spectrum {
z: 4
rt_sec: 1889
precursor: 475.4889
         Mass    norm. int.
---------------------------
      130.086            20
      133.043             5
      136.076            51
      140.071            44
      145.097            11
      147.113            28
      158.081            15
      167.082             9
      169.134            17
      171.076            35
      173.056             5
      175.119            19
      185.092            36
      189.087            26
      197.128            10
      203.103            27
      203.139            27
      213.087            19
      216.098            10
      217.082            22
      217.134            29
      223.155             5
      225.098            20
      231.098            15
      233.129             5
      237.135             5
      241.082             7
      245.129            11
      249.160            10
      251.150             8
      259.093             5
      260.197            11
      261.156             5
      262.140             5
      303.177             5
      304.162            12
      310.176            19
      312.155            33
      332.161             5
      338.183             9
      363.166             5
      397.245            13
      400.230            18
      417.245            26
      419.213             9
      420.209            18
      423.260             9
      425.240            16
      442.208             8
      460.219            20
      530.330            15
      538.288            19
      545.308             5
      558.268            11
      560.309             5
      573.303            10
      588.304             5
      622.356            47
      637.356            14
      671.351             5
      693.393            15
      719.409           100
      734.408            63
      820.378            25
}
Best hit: SHLYGITAVHPYC[+57.0215]PAGR, 0.90
Theoretical neutral mass: 1897.9257 Da | Mass error: +0.4 ppm | Backbone bonds with an ion: 8 of 16 | From protein: Nidogen 2 (NID2, F6VYL1) | Location: 1371-1387 | Protein's organism: Equus caballus | Neutral mass: 1897.926 Da
Matched peaks: y1 175.12, y3 303.18, y4 400.23, y7 820.38, b2 225.10, b3 338.18, b5 558.27, b6 671.35, imm C(cam) 133.04, imm Y 136.08

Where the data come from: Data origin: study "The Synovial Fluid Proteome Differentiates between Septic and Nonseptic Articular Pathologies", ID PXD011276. Organism(s): Equus caballus. Cleavage enzyme: trypsin. The instrument used was Q Exactive.